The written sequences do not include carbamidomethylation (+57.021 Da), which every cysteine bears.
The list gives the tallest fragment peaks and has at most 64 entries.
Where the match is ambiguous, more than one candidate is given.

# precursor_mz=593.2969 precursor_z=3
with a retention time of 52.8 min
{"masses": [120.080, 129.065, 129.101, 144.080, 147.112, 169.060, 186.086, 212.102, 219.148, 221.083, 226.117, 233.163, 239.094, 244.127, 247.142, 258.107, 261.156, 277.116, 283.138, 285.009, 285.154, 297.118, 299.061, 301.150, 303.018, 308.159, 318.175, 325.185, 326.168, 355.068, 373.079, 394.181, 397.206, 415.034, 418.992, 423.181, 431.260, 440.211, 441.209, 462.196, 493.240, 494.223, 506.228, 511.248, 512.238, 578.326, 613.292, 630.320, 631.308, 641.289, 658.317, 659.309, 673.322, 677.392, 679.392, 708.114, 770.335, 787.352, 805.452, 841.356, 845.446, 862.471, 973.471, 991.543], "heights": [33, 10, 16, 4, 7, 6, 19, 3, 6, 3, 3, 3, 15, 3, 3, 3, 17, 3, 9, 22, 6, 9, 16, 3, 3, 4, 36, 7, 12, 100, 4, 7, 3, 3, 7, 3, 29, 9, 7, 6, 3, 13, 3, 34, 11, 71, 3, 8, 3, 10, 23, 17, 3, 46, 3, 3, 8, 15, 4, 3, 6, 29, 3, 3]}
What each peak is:
147.112,y1
261.156,y2
318.175,y3
431.260,y4
578.326,y5
677.392,y6
805.452,y7
862.471,y8
212.102,b2
325.185,b3
440.211,b4
511.248,b5
658.317,b6
787.352,b7
129.101,y1-H2O
244.127,y2-NH3
301.150,y3-NH3
845.446,y8-NH3
308.159,b3-NH3
423.181,b4-NH3
493.240,b5-H2O
494.223,b5-NH3
641.289,b6-NH3
770.335,b7-NH3
630.320,a6
186.086,int(QG)
219.148,int(VF-CO)
247.142,int(VF)
258.107,int(EQ)
277.116,int(FE)
285.154,int(GQV)
326.168,int(PLD)
397.206,int(PLDA)
462.196,int(FEQG)
120.080,immonium F
Peptide call: NPLDAFEQGQVFLGNK via the M+1 peak, probability 85%; else NPLDAFEQ(deam)GQVFLGNK, probability 5%
Share of listed intensity explained: 64%
Bonds covered: 14 of 15
From protein: Arf-GAP with dual PH domain-containing protein 2 (ADAP2, Q9NPF8)
Protein positions: 292-307
Order taken from the database: N1-P2

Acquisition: Sample species: Homo sapiens. Proteolysis was carried out with trypsin. The data were collected using HCD fragmentation.